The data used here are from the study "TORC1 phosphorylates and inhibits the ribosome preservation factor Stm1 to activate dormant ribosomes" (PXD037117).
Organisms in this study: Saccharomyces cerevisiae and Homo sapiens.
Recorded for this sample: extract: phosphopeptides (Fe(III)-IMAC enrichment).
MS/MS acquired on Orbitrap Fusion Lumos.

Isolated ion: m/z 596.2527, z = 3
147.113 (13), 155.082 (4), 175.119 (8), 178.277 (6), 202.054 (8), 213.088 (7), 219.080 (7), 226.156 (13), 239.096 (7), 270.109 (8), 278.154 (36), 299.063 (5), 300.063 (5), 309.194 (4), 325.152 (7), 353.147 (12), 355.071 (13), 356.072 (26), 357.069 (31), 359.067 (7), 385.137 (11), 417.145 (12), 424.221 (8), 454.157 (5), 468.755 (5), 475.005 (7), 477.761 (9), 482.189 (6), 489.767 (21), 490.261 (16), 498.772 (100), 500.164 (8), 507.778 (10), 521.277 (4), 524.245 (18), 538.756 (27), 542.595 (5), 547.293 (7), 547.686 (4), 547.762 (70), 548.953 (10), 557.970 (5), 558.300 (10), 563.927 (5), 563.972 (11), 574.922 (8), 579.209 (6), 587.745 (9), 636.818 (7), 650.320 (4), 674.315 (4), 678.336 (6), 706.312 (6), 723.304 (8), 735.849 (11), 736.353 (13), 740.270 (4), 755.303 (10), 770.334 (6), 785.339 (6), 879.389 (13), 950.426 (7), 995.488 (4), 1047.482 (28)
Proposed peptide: AM[+15.9949]DT[+79.9663]PKPAGGDEKDMK (0.99)
Mods: oxidation on M2 and phosphorylation on T4 | Theoretical neutral mass: 1785.7315 Da | Mass error: +2.7 ppm | Intensity explained: 28% | Residues the ladder does not order: A1-M2, D3-T4, P5-K6, G9-D11, K13-D14
Identified fragments:
y(1)	147.113
b(2)-CH4SO	155.082
b(2)	219.080
b(3)-CH4SO	270.109
y(2)	278.154
b(4)-H3PO4	417.145
y(4)	521.277
y(10)^2	524.245
p-CH4SO^3	574.922
y(12)^2	636.818
y(5)	650.320
y(13)-H3PO4^2	678.336
b(14)-H3PO4^2	706.312
y(14)-H3PO4^2	735.849
y(14)-H3PO4^2+i	736.353
b(6)	740.270
b(14)^2	755.303
y(8)	879.389
y(9)	950.426
y(10)	1047.482